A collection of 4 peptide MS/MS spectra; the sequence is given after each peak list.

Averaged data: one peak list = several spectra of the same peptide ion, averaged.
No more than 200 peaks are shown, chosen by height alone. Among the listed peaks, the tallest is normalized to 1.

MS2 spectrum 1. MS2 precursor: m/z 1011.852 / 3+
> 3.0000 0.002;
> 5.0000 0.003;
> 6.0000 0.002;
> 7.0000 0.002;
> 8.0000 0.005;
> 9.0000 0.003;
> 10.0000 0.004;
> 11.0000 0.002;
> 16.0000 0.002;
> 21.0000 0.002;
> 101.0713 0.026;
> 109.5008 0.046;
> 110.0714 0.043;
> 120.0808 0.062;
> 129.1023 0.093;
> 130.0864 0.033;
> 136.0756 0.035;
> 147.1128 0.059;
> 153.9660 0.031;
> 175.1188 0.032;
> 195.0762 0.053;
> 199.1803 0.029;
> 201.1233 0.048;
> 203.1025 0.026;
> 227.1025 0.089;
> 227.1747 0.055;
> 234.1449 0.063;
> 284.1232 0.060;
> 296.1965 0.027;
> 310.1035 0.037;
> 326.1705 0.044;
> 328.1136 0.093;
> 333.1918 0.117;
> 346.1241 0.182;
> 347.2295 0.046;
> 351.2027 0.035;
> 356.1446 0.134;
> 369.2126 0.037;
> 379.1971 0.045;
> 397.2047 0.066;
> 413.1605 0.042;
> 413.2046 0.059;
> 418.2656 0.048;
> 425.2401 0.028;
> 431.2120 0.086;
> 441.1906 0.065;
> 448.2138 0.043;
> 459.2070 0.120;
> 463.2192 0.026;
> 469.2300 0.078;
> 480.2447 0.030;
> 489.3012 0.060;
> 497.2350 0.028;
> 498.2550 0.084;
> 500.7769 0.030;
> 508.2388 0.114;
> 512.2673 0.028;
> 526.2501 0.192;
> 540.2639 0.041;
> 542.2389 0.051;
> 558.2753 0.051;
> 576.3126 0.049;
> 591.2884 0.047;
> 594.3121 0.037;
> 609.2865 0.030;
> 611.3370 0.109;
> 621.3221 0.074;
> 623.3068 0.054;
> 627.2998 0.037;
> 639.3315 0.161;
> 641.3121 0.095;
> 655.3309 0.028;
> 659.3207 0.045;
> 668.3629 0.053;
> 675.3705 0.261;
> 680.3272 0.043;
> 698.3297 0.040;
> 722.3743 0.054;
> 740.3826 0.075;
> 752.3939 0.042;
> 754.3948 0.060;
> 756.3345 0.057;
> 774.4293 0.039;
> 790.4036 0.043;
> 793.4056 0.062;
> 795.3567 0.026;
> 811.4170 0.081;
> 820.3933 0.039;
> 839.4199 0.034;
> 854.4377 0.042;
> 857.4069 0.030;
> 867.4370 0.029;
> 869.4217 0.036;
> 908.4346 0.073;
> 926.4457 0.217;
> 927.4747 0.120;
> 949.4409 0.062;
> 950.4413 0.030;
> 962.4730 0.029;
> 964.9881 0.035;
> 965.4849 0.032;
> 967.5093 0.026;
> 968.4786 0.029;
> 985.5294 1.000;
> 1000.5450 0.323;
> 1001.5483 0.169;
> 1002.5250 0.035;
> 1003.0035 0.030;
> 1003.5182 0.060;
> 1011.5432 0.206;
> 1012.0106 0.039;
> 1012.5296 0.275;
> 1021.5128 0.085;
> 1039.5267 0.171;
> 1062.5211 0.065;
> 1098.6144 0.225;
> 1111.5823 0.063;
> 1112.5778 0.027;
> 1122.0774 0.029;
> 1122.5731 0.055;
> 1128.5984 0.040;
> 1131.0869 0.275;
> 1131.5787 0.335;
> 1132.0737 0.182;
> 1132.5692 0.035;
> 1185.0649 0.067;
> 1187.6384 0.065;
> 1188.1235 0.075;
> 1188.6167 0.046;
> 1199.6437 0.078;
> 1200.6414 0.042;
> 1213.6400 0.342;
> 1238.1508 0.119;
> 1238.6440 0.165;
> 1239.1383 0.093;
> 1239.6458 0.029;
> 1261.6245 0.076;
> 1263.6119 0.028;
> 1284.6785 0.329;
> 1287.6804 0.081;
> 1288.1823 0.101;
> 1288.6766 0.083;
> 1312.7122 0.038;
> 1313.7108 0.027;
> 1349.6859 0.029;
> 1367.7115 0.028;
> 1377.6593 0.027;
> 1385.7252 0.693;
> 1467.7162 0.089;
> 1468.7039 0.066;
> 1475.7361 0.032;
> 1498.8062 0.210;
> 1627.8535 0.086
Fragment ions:
- 147.1128: y1 +K
- 333.1918: y2 +W
- 448.2138: y3 +D
- 576.3126: y4 +K
- 675.3705: y5 +V
- 790.4036: y6 +D
- 1000.5450: y8 +PL
- 500.7769: y8^2+
- 1128.5984: y9 +Q
- 1199.6437: y10 +A
- 1312.7122: y11 +L
- 1188.1235: y21^2+
- 346.1241: b3 +ETD
- 459.2070: b4 +I
- 558.2753: b5 +V
- 659.3207: b6 +T
- 1111.5823: b10
- 1122.5731: b21^2+
- 129.1023: y1-18
- 130.0864: y1-17
- 328.1136: b3-18
- 441.1906: b4-18
- 540.2639: b5-18
- 641.3121: b6-18
- 754.3948: b7-18
- 1284.6785: b24-18^2+
- 203.1025: a2
- 431.2120: a4
- 326.1705: internal PLD
- 425.2401: internal PLDV
- 668.3629: internal PLDVKD
- 101.0713: immonium Q
- 110.0714: immonium H
- 1001.5483: y8 iso1
- 1112.5778: b10 iso1
- 1188.6167: y21^2+ iso1
- 1200.6414: y10 iso1
- 1313.7108: y11 iso1
Top hit: ETDIVTLPIQ[Deamidated]HDSAAELAQPLDVKDWK, 99%
Species: Escherichia coli

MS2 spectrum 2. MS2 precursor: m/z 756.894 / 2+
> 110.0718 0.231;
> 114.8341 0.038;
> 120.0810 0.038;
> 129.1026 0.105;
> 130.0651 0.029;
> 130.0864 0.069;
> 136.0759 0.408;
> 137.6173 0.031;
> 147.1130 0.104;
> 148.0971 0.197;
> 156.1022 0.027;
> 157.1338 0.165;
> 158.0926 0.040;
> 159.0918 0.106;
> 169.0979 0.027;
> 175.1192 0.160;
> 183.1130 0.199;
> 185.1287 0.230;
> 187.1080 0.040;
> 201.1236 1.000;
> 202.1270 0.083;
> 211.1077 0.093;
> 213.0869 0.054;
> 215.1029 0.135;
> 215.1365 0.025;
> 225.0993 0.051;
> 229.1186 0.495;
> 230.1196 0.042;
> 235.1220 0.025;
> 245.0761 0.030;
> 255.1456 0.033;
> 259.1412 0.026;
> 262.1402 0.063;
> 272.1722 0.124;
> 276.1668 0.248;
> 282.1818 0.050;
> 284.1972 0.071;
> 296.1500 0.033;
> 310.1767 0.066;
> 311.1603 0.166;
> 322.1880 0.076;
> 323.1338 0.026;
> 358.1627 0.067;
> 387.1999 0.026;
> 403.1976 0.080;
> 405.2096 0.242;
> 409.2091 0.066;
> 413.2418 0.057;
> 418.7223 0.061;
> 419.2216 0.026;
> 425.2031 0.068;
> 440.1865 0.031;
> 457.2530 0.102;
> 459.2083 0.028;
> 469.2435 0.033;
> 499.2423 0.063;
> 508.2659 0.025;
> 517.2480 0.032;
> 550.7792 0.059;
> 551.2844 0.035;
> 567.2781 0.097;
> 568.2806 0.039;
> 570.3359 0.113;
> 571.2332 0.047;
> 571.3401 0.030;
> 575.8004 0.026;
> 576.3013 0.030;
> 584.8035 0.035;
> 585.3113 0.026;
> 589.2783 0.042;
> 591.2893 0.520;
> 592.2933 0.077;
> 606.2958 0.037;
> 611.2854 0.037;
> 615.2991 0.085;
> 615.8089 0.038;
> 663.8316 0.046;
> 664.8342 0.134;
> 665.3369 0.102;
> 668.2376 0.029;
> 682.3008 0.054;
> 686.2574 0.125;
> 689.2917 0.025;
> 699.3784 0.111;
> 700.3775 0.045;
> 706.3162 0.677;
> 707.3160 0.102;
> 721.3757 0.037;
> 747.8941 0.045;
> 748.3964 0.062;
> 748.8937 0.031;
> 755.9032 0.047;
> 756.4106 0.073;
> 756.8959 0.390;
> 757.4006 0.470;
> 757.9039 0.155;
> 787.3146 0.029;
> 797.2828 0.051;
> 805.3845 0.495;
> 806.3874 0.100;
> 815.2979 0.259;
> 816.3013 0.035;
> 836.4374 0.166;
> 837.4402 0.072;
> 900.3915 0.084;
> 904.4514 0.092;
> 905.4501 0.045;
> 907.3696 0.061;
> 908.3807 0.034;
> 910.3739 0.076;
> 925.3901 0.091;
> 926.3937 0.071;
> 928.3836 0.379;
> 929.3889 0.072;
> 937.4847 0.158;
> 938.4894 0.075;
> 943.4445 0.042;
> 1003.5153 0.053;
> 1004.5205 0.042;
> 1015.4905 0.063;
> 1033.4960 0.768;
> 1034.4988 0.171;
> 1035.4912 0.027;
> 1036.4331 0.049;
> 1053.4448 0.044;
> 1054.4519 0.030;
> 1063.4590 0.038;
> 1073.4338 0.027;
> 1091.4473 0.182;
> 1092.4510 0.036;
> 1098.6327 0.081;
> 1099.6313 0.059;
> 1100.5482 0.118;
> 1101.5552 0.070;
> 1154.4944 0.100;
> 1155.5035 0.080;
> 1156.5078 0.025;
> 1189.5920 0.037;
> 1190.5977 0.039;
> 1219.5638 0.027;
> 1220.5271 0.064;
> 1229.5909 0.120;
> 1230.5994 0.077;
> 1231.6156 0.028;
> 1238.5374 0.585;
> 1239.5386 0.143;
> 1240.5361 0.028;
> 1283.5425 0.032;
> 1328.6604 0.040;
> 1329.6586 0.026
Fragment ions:
- 175.1192: y1 +R
- 272.1722: y2 +P
- 457.2530: y4 +GQ
- 570.3359: y5 +L
- 699.3784: y6 +Q[Deamidated]
- 836.4374: y7 +H
- 418.7223: y7^2+
- 937.4847: y8 +T
- 469.2435: y8^2+
- 1100.5482: y9 +Y
- 550.7792: y9^2+
- 1229.5909: y10 +E
- 615.2991: y10^2+
- 1328.6604: y11 +V
- 664.8342: y11^2+
- 721.3757: y12^2+ +L
- 185.1287: b2 +AL
- 284.1972: b3 +V
- 413.2418: b4 +E
- 576.3013: b5 +Y
- 943.4445: b8 +THQ[Deamidated]
- 158.0926: y1-17
- 255.1456: y2-17
- 606.2958: y10-18^2+
- 157.1338: a2
- 747.8941: precursor-18^2+
- 756.8959: precursor^2+
- 110.0718: immonium H
- 136.0759: immonium Y
- 419.2216: y7^2+ iso1
- 551.2844: y9^2+ iso1
- 571.3401: y5 iso1
- 615.8089: y10^2+ iso1
- 665.3369: y11^2+ iso1
- 700.3775: y6 iso1
- 748.3964: precursor-18^2+ iso1
- 748.8937: precursor-18^2+ iso2
- 757.4006: precursor^2+ iso1
- 757.9039: precursor^2+ iso2
- 837.4402: y7 iso1
- 938.4894: y8 iso1
- 1101.5552: y9 iso1
- 1230.5994: y10 iso1
- 1231.6156: y10 iso2
- 1329.6586: y11 iso1
Top hit: ALVEYTHQ[Deamidated]LGQPR, 99%
Species: Escherichia coli

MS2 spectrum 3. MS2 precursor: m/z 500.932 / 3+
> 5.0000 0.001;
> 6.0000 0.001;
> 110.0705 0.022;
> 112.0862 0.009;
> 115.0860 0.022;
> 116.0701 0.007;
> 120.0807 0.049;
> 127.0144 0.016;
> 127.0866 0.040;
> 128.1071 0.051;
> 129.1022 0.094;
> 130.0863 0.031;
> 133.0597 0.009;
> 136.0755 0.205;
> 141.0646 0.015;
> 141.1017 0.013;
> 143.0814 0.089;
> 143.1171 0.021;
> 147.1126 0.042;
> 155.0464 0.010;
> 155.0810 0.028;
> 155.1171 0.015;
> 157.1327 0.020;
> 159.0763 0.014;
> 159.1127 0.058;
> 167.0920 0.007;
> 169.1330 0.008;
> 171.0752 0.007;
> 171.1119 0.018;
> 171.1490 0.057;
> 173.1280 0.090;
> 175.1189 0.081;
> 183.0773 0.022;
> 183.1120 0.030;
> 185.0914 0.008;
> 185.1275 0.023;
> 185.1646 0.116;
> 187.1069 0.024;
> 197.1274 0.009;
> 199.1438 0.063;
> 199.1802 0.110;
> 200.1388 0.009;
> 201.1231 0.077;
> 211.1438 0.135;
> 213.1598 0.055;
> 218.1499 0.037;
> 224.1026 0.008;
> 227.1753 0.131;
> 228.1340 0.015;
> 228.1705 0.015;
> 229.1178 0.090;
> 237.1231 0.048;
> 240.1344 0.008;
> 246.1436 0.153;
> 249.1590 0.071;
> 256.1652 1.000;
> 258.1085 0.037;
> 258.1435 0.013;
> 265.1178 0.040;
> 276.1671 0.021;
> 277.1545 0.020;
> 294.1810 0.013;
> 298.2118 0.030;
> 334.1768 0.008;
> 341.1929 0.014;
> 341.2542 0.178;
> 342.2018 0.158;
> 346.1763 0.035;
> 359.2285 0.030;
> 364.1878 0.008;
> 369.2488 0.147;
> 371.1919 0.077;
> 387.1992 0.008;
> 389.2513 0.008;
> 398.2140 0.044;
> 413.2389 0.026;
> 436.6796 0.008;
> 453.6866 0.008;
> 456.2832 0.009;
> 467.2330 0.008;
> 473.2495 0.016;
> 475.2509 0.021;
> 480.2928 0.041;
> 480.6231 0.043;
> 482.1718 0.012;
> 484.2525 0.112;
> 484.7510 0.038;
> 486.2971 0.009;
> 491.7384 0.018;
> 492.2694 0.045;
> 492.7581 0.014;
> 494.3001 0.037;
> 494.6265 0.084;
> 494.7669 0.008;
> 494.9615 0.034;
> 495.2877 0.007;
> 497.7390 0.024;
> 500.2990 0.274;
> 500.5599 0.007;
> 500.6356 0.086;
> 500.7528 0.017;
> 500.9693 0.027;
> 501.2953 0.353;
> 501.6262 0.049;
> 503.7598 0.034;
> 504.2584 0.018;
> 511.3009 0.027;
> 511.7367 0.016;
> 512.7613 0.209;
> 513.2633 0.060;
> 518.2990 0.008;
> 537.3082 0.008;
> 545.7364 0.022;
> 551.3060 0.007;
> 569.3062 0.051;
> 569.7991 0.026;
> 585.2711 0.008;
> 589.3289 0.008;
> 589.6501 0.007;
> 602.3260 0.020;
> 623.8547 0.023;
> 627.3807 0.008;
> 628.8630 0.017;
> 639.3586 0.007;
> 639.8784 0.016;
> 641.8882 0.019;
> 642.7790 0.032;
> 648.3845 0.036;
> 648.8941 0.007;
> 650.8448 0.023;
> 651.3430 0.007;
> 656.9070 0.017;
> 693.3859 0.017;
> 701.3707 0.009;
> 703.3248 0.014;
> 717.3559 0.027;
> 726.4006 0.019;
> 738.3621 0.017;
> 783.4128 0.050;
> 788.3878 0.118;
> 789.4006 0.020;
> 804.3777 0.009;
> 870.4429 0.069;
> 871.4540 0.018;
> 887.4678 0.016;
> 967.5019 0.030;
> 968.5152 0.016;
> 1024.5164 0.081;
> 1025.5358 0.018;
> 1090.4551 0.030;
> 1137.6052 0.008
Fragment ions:
- 147.1126: y1 +K
- 341.1929: y2 +H[Carbamidomethyl]
- 398.2140: y3 +G
- 511.3009: y4 +I
- 639.3586: y5 +Q
- 726.4006: y6 +S
- 783.4128: y7 +G
- 870.4429: y8 +S
- 967.5019: y9 +P
- 484.2525: y9^2+
- 1024.5164: y10 +G
- 512.7613: y10^2+
- 1137.6052: y11 +I
- 569.3062: y11^2+
- 650.8448: y12^2+ +Y
- 701.3707: y13^2+ +T
- 201.1231: b2 +VT
- 364.1878: b3 +Y
- 129.1022: y1-18
- 130.0863: y1-17
- 475.2509: y9-18^2+
- 503.7598: y10-18^2+
- 183.1120: b2-18
- 346.1763: b3-18
- 173.1280: a2
- 334.1768: internal YIG
- 110.0705: immonium H
- 136.0755: immonium Y
- 484.7510: y9^2+ iso1
- 504.2584: y10-18^2+ iso1
- 513.2633: y10^2+ iso1
- 569.7991: y11^2+ iso1
- 651.3430: y12^2+ iso1
- 871.4540: y8 iso1
- 968.5152: y9 iso1
- 1025.5358: y10 iso1
Top hit: VTYIGPSGSQIGH[Carbamidomethyl]K, 99%

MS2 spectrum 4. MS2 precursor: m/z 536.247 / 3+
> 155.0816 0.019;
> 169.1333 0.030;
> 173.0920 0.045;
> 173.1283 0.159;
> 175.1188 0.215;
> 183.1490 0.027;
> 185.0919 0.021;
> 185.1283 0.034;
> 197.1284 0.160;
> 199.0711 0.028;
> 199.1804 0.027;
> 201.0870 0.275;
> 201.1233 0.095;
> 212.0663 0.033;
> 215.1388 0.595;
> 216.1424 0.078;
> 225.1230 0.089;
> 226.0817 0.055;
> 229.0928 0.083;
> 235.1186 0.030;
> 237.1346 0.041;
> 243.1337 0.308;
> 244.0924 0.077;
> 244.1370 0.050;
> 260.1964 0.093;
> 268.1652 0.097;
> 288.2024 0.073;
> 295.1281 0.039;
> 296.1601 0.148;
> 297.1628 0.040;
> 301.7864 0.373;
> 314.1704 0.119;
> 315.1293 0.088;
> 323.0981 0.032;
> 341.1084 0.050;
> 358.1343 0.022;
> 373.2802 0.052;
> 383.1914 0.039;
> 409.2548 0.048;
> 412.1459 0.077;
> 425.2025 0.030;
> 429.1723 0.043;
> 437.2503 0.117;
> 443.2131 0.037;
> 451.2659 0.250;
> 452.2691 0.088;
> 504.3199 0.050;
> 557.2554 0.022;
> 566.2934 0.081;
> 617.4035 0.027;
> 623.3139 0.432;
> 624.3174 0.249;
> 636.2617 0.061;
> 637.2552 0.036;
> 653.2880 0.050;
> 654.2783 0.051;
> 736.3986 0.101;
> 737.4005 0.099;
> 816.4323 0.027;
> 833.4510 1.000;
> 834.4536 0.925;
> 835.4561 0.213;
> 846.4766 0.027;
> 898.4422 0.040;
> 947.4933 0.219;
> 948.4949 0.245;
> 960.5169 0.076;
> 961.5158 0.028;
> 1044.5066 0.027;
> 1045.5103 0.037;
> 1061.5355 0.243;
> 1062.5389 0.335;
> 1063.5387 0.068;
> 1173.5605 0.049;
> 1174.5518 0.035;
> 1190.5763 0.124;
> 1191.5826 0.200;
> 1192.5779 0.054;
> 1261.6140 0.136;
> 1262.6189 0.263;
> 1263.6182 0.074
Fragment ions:
- 175.1188: y1 +R
- 288.2024: y2 +L
- 451.2659: y3 +Y
- 566.2934: y4 +D
- 623.3139: y5 +G
- 736.3986: y6 +L
- 833.4510: y7 +P
- 947.4933: y8 +N
- 243.1337: b2 +EL
- 314.1704: b3 +A
- 443.2131: b4 +E
- 225.1230: b2-18
- 296.1601: b3-18
- 425.2025: b4-18
- 215.1388: a2
- 173.0920: internal AE-28
- 185.1283: internal LA
- 201.0870: internal AE
- 268.1652: internal PLG
- 383.1914: internal PLGD
- 216.1424: a2 iso1
- 244.1370: b2 iso1
- 297.1628: b3-18 iso1
- 452.2691: y3 iso1
- 624.3174: y5 iso1
- 834.4536: y7 iso1
- 835.4561: y7 iso2
- 948.4949: y8 iso1
Top hit: ELAEH[Phospho]NPLGDYLR, 99%

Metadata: The sample comes from Escherichia coli. Fragmentation type: HCD.